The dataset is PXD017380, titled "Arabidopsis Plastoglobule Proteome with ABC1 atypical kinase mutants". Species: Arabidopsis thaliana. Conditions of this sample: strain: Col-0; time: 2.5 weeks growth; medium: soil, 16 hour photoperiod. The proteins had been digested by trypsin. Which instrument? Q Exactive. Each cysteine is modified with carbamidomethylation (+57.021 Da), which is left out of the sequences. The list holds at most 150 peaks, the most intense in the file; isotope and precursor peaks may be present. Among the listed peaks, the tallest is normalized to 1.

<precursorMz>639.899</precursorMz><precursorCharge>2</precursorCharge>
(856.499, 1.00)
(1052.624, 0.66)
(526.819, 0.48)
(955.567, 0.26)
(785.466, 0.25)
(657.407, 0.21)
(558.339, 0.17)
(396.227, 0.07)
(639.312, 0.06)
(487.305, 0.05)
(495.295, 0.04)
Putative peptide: LIPVAQVANVVR (0.99)
Mods: none
Formula: C58H103N17O15
Explained intensity: 98%
Cleavages seen: 7 of 11
Marked peaks:
ion	m/z
y4	487.305
y5	558.339
y6	657.407
y7	785.466
y8	856.499
y9	955.567
y10	1052.624
y10^2	526.819
internal PVAQ	396.227
internal PVAQV	495.295